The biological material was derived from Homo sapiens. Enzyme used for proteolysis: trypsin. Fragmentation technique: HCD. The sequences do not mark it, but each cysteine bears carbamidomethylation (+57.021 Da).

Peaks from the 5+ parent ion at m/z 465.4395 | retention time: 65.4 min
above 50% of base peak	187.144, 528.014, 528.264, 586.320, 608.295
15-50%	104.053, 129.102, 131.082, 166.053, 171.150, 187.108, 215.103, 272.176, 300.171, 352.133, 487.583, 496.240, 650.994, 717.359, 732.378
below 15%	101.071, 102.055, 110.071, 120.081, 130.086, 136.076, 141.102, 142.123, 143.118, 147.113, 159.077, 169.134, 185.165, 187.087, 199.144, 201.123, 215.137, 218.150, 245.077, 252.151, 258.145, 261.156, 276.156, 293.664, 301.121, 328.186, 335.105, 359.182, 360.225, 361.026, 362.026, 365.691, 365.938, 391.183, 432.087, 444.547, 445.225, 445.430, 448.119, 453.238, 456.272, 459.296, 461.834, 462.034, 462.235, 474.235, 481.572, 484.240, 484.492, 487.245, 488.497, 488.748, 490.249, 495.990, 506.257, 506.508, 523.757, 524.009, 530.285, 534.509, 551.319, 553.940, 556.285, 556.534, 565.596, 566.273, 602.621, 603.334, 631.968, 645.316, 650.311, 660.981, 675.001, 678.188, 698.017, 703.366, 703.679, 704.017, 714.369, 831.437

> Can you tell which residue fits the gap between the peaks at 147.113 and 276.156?
The gap amounts to 129.043; the matching residue is glutamate (E) at residue mass 129.043.

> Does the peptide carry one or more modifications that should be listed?
Modifications to report: none.

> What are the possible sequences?
TISAKYAEERDRAEAEAREK (confidence 99%)

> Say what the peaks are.
mz,ion
102.06,imm E
129.10,y1-H2O
130.09,y1-NH3
136.08,imm Y
147.11,y1
187.14,a2
215.14,b2
252.15,y4(2+)
258.15,y2-H2O
276.16,y2
461.83,p-H2O(5+)
462.03,p-NH3(5+)
462.24,p-NH3(5+) iso1
474.24,b12(3+)
487.25,y12(3+)
487.58,y12(3+) iso1
530.29,y9(2+)
553.94,y14(3+)
608.30,y15(3+)
650.99,y16(3+)
703.37,y6
703.68,y18(3+)
704.02,y18(3+) iso1

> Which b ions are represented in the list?
b2 and b12.

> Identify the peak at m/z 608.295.
m/z: 608.295 | Ion: y15(3+) | Description: the last 15 residues (YAEERDRAEAEAREK), charge 3+